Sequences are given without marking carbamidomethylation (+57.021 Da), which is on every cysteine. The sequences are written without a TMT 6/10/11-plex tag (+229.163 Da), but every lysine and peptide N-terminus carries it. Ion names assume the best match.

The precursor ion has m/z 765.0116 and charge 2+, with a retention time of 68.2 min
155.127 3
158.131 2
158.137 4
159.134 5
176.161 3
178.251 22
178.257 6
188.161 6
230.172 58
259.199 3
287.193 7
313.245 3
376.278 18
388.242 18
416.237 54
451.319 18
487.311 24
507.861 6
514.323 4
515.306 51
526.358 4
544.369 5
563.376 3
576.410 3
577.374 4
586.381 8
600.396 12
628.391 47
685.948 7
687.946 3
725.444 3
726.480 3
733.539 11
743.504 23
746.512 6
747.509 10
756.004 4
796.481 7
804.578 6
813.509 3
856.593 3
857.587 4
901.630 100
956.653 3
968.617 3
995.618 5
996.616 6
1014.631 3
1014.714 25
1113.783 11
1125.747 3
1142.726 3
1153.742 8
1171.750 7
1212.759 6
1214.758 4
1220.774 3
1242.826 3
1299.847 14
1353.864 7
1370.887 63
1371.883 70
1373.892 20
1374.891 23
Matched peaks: y1 +K = 376.278, y2 +K = 733.539, y3 +A = 804.578, y4 +P = 901.630, y4(2+) = 451.319, y5 +L = 1014.714, y5(2+) = 507.861, y6 +V = 1113.783, y7 +E = 1242.826, b1 +G = 287.193, b2 +E = 416.237, b3 +V = 515.306, b4 +L = 628.391, b5 +P = 725.444, b6 +A = 796.481, b7 +K = 1153.742, b7(2+) = 577.374, a1 = 259.199, a2 = 388.242, a3 = 487.311, a4 = 600.396, a7 = 1125.747, prec-H2O(2+) = 756.004, internal PAK = 526.358, tag ion = 230.172
Top candidate: GEVLPAKK - 99%
Modified residues: only the fixed ones
Calculated mass: 1527.9957 Da
Error: +8.5 ppm
Backbone bonds with an ion: 7 of 7
From protein: Small ribosomal subunit protein uS3 (rpsC, B8G1X2)
Protein positions: 204-211
Organism: Desulfitobacterium hafniense
Neutral mass: 1528.009 Da
Residues the ladder does not order: none

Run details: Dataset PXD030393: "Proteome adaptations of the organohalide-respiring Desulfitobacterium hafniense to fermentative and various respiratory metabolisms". Origin (species): Desulfitobacterium hafniense DCB-2. Sample conditions: strain: DCB-2; material: cells; extract: OFF-Gel peptide fraction; fraction: 11. The peptides result from digestion with trypsin. Instrument: Orbitrap Fusion Lumos, HCD.